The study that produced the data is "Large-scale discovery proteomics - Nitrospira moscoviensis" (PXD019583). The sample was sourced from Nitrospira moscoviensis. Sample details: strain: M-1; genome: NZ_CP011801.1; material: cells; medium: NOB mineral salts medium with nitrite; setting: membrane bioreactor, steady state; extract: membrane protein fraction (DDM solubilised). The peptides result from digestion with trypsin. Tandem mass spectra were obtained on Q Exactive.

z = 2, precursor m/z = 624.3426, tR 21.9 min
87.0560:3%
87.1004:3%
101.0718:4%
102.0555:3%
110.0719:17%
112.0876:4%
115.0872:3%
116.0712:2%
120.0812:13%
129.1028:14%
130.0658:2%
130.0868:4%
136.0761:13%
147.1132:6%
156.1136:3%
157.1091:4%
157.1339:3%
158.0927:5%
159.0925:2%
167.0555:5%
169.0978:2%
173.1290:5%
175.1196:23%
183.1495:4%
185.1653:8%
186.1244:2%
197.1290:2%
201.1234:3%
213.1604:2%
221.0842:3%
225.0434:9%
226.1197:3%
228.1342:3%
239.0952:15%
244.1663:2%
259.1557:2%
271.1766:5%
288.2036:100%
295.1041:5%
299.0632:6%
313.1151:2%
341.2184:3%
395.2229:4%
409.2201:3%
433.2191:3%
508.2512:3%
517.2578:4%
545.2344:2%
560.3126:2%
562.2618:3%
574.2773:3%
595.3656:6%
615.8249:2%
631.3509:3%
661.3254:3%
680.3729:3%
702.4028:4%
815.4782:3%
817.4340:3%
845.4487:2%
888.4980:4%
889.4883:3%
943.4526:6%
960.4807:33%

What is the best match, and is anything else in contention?
RFEEVIADIR, secure

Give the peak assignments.
- y1, 175.1196
- y2, 288.2036
- b3, 433.2191
- b4, 562.2618
- b5, 661.3254
- b7, 845.4487
- b8, 960.4807
- y1-H2O, 157.1091
- y1-NH3, 158.0927
- y2-NH3, 271.1766
- b4-NH3, 545.2344
- b8-NH3, 943.4526
- precursor-NH3^2, 615.8249
- internal VI-CO, 185.1653
- internal VI, 213.1604
- E immonium, 102.0555
- R-NH3 immonium, 112.0876
- F immonium, 120.0812

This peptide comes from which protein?
peptidylprolyl isomerase (NITMOv2_4628, A0A0K2GJH1), residues 262 to 271.

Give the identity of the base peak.
m/z 288.2036 is identified as y2, representing the last 2 residues (IR), charge 1+.